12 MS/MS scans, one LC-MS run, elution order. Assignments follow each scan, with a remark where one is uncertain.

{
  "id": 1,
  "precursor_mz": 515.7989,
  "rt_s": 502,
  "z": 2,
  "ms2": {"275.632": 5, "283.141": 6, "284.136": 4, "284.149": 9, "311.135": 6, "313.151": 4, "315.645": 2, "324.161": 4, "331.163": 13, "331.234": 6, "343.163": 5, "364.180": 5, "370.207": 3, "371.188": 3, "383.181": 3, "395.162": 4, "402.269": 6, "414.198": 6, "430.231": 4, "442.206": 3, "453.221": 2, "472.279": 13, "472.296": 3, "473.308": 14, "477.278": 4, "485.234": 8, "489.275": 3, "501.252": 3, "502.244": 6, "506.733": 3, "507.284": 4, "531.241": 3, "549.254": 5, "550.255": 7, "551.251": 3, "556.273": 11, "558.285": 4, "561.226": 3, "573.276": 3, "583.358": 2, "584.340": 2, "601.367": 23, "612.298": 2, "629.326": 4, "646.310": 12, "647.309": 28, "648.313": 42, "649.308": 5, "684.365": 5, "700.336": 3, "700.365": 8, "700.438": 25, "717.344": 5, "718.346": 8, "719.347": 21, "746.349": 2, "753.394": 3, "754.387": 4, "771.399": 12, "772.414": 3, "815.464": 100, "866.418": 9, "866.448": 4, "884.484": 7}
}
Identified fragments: y(3) +AIK at 331.234 | y(4) +A at 402.269 | y(5) +A at 473.308 | y(6) +Q at 601.367 | y(7) +V at 700.438 | y(8) +D at 815.464 | y(9)^2+ +K at 472.279 | b(3) +SKD at 331.163 | b(4) +V at 430.231 | b(5) +Q at 558.285 | b(6) +A at 629.326 | b(7) +A at 700.365 | b(8) +A at 771.399 | b(9) +I at 884.484 | y(6)-NH3 at 584.340 | b(3)-H2O at 313.151 | b(6)-NH3 at 612.298 | b(8)-H2O at 753.394 | precursor-NH3^2+ at 507.284 | internal-DVQ at 343.163 | internal-VQAA at 370.207 | internal-DVQA at 414.198
Proposed sequence: SKDVQAAAIK - 99%
Mass error: +1.3 ppm

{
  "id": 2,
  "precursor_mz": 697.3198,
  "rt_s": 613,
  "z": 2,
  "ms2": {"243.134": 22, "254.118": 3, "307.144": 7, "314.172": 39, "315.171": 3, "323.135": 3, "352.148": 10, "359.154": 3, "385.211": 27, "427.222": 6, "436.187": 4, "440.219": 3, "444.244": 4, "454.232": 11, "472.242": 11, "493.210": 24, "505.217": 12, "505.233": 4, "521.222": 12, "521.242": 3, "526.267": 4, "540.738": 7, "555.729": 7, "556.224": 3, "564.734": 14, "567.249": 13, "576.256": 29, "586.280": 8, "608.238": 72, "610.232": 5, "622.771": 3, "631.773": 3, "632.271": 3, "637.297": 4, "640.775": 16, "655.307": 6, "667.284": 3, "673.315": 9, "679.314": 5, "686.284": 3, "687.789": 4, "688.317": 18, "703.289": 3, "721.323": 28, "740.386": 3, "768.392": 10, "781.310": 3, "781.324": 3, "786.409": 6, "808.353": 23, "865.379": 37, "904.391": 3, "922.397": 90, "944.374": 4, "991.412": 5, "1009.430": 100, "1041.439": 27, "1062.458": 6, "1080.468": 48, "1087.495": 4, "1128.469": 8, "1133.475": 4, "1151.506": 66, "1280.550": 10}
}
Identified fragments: y(2) +C[+57.0215]K at 307.144 | y(3) +E at 436.187 | y(4) +G at 493.210 | y(5) +N[+0.9840] at 608.238 | y(6) +I at 721.323 | y(7) +S at 808.353 | y(8) +G at 865.379 | y(9) +G at 922.397 | y(10) +S at 1009.430 | y(10)^2+ at 505.217 | y(11) +A at 1080.468 | y(11)^2+ at 540.738 | y(12) +A at 1151.506 | y(12)^2+ at 576.256 | y(13) +E at 1280.550 | y(13)^2+ at 640.775 | b(2) +IE at 243.134 | b(3) +A at 314.172 | b(4) +A at 385.211 | b(5) +S at 472.242 | b(7) +GG at 586.280 | b(8) +S at 673.315 | b(9) +I at 786.409 | b(12) +N[+0.9840]GE at 1087.495 | y(9)-H2O at 904.391 | y(10)-H2O at 991.412 | y(11)-H2O at 1062.458 | y(12)-H2O^2+ at 567.249 | y(13)-H2O^2+ at 631.773 | y(13)-NH3^2+ at 632.271 | b(5)-H2O at 454.232 | b(8)-H2O at 655.307 | b(9)-H2O at 768.392 | a(5) at 444.244 | precursor-H2O^2+ at 688.317
Proposed sequence: IEAASGGSIN[+0.9840]GEC[+57.0215]K - 99%
Mass error: +4.3 ppm

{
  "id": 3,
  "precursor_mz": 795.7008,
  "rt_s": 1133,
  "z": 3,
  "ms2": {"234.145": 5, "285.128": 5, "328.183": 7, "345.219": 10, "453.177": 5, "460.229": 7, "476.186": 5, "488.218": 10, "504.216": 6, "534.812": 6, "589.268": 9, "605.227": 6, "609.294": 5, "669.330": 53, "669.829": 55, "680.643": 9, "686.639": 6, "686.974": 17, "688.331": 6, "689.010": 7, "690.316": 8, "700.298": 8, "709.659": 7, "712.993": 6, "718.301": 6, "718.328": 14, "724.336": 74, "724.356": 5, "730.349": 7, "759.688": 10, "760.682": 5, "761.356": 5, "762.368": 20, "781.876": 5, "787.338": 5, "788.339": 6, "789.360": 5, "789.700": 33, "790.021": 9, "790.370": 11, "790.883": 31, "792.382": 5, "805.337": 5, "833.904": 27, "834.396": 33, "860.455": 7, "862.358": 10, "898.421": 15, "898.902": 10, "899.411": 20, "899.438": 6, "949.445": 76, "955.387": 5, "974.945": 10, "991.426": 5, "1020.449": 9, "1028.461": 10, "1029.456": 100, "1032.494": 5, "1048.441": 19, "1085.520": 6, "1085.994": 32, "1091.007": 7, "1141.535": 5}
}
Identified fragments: y(2) +SK at 234.145 | y(9) at 860.455 | y(11) +GD at 1032.494 | y(14)^2+ +PHA at 669.330 | y(15)^2+ +W at 762.368 | y(16)^2+ +G at 790.883 | y(17)^2+ +S at 834.396 | y(18)^2+ +E at 898.902 | y(19)^2+ +T at 949.445 | y(20)^2+ +C[+57.0215] at 1029.456 | y(20)^3+ at 686.639 | y(21)^2+ +L at 1085.994 | y(21)^3+ at 724.336 | b(3) +DVL at 328.183 | b(4) +C[+57.0215] at 488.218 | b(5) +T at 589.268 | b(6) +E at 718.301 | b(7) +S at 805.337 | b(8) +G at 862.358 | b(9) +W at 1048.441 | b(19)^2+ at 991.426 | y(12)-H2O at 1085.520 | y(16)-H2O^2+ at 781.876 | y(20)-H2O^2+ at 1020.449 | b(6)-H2O at 700.298 | b(7)-H2O at 787.338 | a(6) at 690.316 | precursor-H2O^3+ at 789.700 | precursor-NH3^3+ at 790.021 | internal-LC[+57.0215]TE at 504.216 | y(14)^2+ isotope at 669.829 | y(18)^2+ isotope at 899.411
Proposed sequence: DVLC[+57.0215]TESGWPHAGDNN[+0.9840]GVAVASK - 80%; else DVLC[+57.0215]TESGWPHAGDN[+0.9840]NGVAVASK - 15%
Same sequence; the site is what is uncertain.

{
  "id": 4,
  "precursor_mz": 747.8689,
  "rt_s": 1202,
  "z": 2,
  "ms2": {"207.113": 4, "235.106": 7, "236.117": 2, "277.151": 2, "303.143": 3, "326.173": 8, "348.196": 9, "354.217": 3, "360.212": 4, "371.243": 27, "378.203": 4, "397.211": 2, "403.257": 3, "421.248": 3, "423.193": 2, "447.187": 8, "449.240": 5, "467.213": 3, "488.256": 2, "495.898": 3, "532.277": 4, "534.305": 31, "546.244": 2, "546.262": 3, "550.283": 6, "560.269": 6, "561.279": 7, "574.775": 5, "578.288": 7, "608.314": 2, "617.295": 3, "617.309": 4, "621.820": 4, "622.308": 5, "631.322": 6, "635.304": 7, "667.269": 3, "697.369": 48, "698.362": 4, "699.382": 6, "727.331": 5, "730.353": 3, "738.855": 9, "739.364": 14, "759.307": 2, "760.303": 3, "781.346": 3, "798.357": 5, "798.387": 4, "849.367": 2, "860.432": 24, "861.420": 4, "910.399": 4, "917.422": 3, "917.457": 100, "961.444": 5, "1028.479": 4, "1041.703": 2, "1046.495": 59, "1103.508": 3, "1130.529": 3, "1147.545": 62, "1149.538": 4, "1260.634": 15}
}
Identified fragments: y(3) +PVR at 371.243 | y(4) +Y at 534.305 | y(5) +Y at 697.369 | y(6) +Y at 860.432 | y(7) +G at 917.457 | y(8) +E at 1046.495 | y(9) +T at 1147.545 | y(10) +L at 1260.634 | b(2) +AY at 235.106 | b(3) +L at 348.196 | b(4) +T at 449.240 | b(5) +E at 578.288 | b(6) +G at 635.304 | b(7) +Y at 798.357 | b(8) +Y at 961.444 | y(3)-NH3 at 354.217 | y(8)-H2O at 1028.479 | y(9)-NH3 at 1130.529 | y(10)-H2O^2+ at 621.820 | y(10)-NH3^2+ at 622.308 | b(5)-H2O at 560.269 | b(6)-H2O at 617.295 | a(2) at 207.113 | a(4) at 421.248 | precursor-H2O^2+ at 738.855 | precursor-NH3^2+ at 739.364 | internal-YLT at 378.203
Proposed sequence: AYLTEGYYYPVR - 99%
Mass error: +2.8 ppm

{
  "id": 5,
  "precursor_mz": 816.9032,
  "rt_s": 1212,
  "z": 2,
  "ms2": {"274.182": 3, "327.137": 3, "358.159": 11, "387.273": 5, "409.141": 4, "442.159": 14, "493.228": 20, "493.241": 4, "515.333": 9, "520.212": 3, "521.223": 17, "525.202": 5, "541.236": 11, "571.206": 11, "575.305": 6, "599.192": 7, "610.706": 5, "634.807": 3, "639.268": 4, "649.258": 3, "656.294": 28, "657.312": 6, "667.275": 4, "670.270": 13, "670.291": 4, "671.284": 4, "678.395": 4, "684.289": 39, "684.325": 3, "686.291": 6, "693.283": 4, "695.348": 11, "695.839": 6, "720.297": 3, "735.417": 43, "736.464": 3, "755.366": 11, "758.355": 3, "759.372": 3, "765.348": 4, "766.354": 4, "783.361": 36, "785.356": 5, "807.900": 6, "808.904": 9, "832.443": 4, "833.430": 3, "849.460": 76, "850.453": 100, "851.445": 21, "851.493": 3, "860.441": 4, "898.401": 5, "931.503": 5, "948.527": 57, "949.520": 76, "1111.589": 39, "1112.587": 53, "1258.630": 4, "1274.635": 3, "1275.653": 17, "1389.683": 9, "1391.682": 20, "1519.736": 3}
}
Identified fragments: y(2) +VR at 274.182 | y(3) +I at 387.273 | y(4) +Q at 515.333 | y(5) +Y at 678.395 | y(6) +G at 735.417 | y(7) +N[+0.9840] at 850.453 | y(8) +V at 949.520 | y(9) +Y at 1112.587 | y(10) +Y at 1275.653 | y(11)^2+ +D at 695.839 | y(12) +E at 1519.736 | b(3) +LED at 358.159 | b(4) +Y at 521.223 | b(5) +Y at 684.289 | b(6) +V at 783.361 | b(7) +N[+0.9840] at 898.401 | y(7)-NH3 at 833.430 | y(10)-NH3 at 1258.630 | b(6)-H2O at 765.348 | a(4) at 493.228 | a(5) at 656.294 | a(6) at 755.366 | precursor-H2O^2+ at 807.900 | internal-YY at 327.137 | internal-DYYV at 541.236 | internal-EDYY at 571.206
Proposed sequence: LEDYYVN[+0.9840]GYQIVR - 99%
Mass error: +5.3 ppm

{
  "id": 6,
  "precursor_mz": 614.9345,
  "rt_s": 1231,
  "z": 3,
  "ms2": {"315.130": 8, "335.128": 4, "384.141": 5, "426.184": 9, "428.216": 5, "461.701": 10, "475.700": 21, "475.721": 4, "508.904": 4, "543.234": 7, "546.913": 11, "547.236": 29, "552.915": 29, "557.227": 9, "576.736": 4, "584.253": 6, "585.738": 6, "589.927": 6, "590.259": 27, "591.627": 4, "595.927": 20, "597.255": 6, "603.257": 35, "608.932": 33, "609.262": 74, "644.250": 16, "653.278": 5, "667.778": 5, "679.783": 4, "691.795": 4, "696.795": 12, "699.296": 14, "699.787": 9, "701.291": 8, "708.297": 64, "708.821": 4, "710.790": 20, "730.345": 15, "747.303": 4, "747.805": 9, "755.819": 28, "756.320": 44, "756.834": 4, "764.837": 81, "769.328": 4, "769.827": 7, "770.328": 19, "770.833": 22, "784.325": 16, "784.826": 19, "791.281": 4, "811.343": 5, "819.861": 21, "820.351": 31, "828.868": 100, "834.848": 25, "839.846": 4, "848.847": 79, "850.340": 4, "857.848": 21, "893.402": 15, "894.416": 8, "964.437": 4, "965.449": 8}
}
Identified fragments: y(6) at 730.345 | y(7) +Y at 893.402 | y(8) +A at 964.437 | y(11)^2+ +E[+37.9469]NL at 679.783 | y(12)^2+ +G at 708.297 | y(13)^2+ +L at 764.837 | y(14)^2+ +Q at 828.868 | y(14)^3+ at 552.915 | y(15)^3+ +E at 595.927 | b(3) +GEQ at 315.130 | b(4) +L at 428.216 | y(12)-H2O^2+ at 699.296 | y(12)-NH3^2+ at 699.787 | y(13)-NH3^2+ at 756.320 | y(14)-H2O^2+ at 819.861 | y(14)-NH3^2+ at 820.351 | precursor-H2O^3+ at 608.932 | precursor-NH3^3+ at 609.262
Proposed sequence: GEQLGENLAYGYSFEK with a calcium ion in place of two protons (+37.947 Da) (unlocalised) - 40%

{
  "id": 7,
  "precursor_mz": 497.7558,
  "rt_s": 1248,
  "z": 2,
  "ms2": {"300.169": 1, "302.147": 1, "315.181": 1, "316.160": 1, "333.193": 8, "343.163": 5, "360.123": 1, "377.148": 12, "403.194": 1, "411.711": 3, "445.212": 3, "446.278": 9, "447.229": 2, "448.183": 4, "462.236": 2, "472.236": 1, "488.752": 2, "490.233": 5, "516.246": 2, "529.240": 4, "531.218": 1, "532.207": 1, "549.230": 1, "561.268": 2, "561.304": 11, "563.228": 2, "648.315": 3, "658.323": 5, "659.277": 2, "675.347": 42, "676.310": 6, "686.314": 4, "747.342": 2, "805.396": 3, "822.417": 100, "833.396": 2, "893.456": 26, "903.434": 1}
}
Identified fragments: y(2) +WK at 333.193 | y(3) +L at 446.278 | y(4) +D at 561.304 | y(5) +N at 675.347 | y(6) +F at 822.417 | y(6)^2+ at 411.711 | y(7) +A at 893.456 | y(7)^2+ at 447.229 | b(5) at 549.230 | y(2)-H2O at 315.181 | y(5)-NH3 at 658.323 | y(6)-NH3 at 805.396 | y(6)-NH3^2+ at 403.194 | b(3)-H2O at 302.147 | b(5)-H2O at 531.218 | b(5)-NH3 at 532.207 | precursor-H2O^2+ at 488.752 | internal-LW at 300.169 | internal-NDL at 343.163 | internal-FND at 377.148 | internal-AFND at 448.183 | internal-FNDL at 490.233 | internal-NDLW at 529.240
Proposed sequence: TAFNDLWK - 99%
Mass error: +5.1 ppm

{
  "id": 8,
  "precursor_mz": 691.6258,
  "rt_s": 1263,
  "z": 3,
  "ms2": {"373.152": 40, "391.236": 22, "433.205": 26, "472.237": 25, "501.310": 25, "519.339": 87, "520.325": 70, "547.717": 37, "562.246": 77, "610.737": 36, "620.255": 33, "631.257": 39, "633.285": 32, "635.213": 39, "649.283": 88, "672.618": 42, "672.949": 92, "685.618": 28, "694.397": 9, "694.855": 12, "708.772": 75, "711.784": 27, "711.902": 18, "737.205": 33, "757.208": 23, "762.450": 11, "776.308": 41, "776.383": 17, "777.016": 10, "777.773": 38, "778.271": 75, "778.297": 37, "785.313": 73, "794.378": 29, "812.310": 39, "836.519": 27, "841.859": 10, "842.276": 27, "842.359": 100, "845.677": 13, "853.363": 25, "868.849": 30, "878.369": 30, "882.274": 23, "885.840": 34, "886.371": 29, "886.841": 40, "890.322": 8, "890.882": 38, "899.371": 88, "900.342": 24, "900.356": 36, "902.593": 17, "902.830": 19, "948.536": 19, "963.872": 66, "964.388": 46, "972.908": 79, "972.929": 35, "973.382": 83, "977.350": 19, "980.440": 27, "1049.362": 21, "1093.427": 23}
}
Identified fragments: y(4) at 519.339 | y(6) +C[+57.0215]D at 794.378 | y(8) +AD at 980.440 | y(13)^2+ at 785.313 | y(14)^2+ +L at 841.859 | y(15)^2+ +D at 899.371 | y(16)^2+ +F at 972.908 | y(17)^3+ +A at 672.618 | b(10) at 1093.427 | b(17)^2+ at 963.872 | y(6)-H2O at 776.383 | y(13)-H2O^2+ at 776.308 | y(16)-NH3^2+ at 964.388 | b(4)-H2O at 373.152 | precursor-H2O^3+ at 685.618 | y(17)^3+ isotope at 672.949
Proposed sequence: GAFDLETTGYADC[+57.0215]DPFKK with a calcium ion in place of two protons (+37.947 Da); the site is not settled - 40%

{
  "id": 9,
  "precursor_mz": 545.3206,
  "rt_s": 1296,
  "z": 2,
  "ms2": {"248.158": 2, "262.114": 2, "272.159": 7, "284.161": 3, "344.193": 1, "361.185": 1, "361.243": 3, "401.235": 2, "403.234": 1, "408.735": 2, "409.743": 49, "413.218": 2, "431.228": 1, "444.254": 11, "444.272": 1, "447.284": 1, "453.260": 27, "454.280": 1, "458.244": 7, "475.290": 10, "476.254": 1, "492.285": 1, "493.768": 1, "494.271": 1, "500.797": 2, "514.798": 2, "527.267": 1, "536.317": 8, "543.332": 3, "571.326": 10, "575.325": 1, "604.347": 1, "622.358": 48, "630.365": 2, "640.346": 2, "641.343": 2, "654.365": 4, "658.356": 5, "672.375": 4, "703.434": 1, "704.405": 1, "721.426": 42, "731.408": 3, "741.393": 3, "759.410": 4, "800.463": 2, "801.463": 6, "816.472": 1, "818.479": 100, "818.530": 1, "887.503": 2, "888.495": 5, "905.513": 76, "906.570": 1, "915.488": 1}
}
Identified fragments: y(2) +TK at 248.158 | y(3) +L at 361.243 | y(4) +N at 475.290 | y(5) +F at 622.358 | y(6) +V at 721.426 | y(7) +P at 818.479 | y(7)^2+ at 409.743 | y(8) +S at 905.513 | y(8)^2+ at 453.260 | b(3) +ALS at 272.159 | y(5)-H2O at 604.347 | y(6)-NH3 at 704.405 | y(7)-H2O at 800.463 | y(7)-NH3 at 801.463 | y(7)-NH3^2+ at 401.235 | y(8)-H2O at 887.503 | y(8)-NH3 at 888.495 | y(8)-H2O^2+ at 444.254 | y(9)-H2O^2+ at 500.797 | precursor-H2O^2+ at 536.317 | internal-SPV at 284.161 | internal-VFN at 361.185 | internal-SPVF at 431.228 | internal-PVFN at 458.244 | internal-FNLT at 476.254 | internal-PVFNL at 571.326 | internal-PVFNLT at 672.375
Proposed sequence: ALSPVFNLTK - 99%
Mass error: +3.3 ppm; Organism: Pichia kudriavzevii

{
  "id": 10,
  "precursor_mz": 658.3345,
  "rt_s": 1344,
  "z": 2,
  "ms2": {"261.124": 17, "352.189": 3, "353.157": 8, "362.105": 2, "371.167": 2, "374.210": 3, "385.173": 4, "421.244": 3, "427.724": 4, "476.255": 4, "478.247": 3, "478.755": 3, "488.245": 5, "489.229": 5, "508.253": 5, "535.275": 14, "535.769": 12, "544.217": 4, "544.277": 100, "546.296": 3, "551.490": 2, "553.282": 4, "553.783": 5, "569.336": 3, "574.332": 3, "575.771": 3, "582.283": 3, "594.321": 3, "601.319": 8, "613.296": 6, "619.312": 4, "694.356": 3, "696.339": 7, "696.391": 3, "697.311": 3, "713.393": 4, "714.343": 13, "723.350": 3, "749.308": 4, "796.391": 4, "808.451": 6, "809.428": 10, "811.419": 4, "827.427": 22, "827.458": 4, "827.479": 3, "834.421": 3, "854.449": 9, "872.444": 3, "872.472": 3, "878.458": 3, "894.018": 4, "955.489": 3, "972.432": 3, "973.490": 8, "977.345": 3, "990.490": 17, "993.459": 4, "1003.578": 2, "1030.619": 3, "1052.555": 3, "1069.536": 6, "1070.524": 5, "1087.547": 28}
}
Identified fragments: y(3) +HTN at 371.167 | y(5) +EL at 613.296 | y(6) +T at 714.343 | y(7) +L at 827.427 | y(8) +Y at 990.490 | y(9) +P at 1087.547 | y(9)^2+ at 544.277 | b(4) at 489.229 | y(3)-H2O at 353.157 | y(6)-H2O at 696.339 | y(6)-NH3 at 697.311 | y(7)-H2O at 809.428 | y(9)-H2O at 1069.536 | y(9)-NH3 at 1070.524 | y(9)-H2O^2+ at 535.275 | y(9)-NH3^2+ at 535.769 | internal-PY at 261.124 | internal-IPY at 374.210
Proposed sequence: DIPYLTELHTN - 99%
Mass error: +6.7 ppm

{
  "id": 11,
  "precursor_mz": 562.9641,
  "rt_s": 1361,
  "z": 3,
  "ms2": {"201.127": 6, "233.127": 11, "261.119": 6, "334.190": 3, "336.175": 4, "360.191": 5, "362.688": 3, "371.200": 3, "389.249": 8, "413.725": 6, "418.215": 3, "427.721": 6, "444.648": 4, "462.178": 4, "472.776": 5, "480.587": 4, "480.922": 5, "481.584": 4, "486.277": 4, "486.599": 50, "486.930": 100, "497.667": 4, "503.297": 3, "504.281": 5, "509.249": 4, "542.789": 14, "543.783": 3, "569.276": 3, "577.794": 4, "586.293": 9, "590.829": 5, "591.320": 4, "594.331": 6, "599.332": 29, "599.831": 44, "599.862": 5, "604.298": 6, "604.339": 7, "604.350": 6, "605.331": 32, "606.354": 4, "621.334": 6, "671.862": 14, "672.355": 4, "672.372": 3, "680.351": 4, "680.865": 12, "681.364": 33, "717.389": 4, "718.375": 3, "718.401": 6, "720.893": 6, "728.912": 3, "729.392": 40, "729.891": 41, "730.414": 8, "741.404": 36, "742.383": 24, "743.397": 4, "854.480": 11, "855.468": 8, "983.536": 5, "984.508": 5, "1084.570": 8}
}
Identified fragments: y(3) +TIR at 389.249 | y(4) +N at 503.297 | y(5) +T at 604.339 | y(6) +H at 741.404 | y(6)^2+ at 371.200 | y(7) +L at 854.480 | y(8) +E at 983.536 | y(9) +T at 1084.570 | y(9)^2+ at 542.789 | y(10)^2+ +L at 599.332 | y(11)^2+ +Y at 680.865 | y(12)^2+ +P at 729.392 | y(6)-NH3^2+ at 362.688 | y(10)-NH3^2+ at 590.829 | y(11)-H2O^2+ at 671.862 | y(11)-NH3^2+ at 672.355 | internal-PYLTE at 604.298 | y(10)^2+ isotope at 599.831 | y(11)^2+ isotope at 681.364 | y(12)^2+ isotope at 729.891
Proposed sequence: DIPYLTELHTNTIR selected as M+1 - 15%; else DIPYLTELHTN[+0.9840]TIR - 10%
Deamidation and a 13C precursor both add about 1 Da.

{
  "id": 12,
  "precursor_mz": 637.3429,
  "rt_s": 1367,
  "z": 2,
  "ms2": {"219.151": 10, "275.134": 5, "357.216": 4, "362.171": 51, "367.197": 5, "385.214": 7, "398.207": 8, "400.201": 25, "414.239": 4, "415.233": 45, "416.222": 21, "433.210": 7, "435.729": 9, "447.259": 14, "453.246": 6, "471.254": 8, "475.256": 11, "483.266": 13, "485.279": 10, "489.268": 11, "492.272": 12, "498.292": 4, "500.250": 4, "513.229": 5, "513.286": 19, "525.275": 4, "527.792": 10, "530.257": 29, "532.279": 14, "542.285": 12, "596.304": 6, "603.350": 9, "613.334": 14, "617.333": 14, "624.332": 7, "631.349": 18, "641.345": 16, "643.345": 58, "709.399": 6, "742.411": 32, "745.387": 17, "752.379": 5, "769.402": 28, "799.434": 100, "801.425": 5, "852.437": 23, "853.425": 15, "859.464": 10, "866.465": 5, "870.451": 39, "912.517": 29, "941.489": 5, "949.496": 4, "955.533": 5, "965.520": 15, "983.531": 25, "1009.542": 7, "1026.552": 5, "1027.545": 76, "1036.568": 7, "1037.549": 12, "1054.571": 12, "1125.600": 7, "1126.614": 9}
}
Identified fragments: y(4) at 415.233 | y(5) +D at 530.257 | y(6) +L at 643.345 | y(7) +V at 742.411 | y(8) +G at 799.434 | y(9) +L at 912.517 | y(10) +D at 1027.545 | y(11) +V at 1126.614 | b(3) +FVD at 362.171 | b(4) +L at 475.256 | b(5) +G at 532.279 | b(6) +V at 631.349 | b(8) +LD at 859.464 | y(4)-NH3 at 398.207 | y(5)-NH3 at 513.229 | y(10)-H2O at 1009.542 | b(6)-H2O at 613.334 | a(2) at 219.151 | a(4) at 447.259 | a(6) at 603.350
Proposed sequence: FVDLGVLDPNGK - 99%
Mass error: -0.1 ppm

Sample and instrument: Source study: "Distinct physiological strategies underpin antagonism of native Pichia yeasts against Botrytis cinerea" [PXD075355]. Species in the dataset: Pichia kudriavzevii and Pichia kluyveri. The study examines the physiological strategies by which native Pichia yeasts antagonise the grey mould fungus Botrytis cinerea. Proteomes of Pichia kluyveri and Pichia kudriavzevii grown in mono-culture were profiled by label-free proteomics; only one run per species is deposited here. The protease here was trypsin. Source instrument: timsTOF Pro.